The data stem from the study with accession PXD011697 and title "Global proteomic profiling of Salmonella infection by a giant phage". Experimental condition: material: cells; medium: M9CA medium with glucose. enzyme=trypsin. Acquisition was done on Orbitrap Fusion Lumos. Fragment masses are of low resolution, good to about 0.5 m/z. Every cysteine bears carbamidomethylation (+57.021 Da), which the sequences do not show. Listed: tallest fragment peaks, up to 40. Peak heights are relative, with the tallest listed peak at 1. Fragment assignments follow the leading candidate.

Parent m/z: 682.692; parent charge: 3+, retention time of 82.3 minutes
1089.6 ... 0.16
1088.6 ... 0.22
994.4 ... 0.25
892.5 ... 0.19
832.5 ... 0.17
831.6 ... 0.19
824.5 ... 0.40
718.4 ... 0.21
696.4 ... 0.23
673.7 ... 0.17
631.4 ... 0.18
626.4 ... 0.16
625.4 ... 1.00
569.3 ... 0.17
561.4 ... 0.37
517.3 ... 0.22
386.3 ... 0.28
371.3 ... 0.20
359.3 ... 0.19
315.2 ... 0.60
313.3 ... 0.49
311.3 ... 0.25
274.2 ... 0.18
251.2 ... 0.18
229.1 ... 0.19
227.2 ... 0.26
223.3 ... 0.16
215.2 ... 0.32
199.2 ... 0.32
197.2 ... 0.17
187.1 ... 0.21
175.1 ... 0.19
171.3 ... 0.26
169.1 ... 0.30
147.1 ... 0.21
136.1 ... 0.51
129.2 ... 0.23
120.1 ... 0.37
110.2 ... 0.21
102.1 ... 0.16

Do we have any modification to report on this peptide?
Yes, modified as follows: oxidation on M6.

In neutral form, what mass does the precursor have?
Neutral mass = 3 × (m/z − 1.00728) = 2045.054 Da.

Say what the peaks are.
- 147.1: y1
- 315.2: y3
- 386.3: y4
- 625.4: y7
- 313.3: y7(2+)
- 696.4: y8
- 824.5: y10
- 359.3: b4
- 718.4: b7
- 994.4: b9
- 129.2: y1-H2O
- 631.4: b12-H2O(2+)
- 229.1: y5(2+) or b3-NH3
- 892.5: y18-NH3(2+) or y18-H2O(2+)
- 120.1: imm(F)
- 626.4: y7 M+1

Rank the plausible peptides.
TGSLIM[+15.9949]VFEVEGAAPAAAPAK [very high]

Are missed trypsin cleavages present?
None were missed.

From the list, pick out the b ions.
b4, b7 and b9.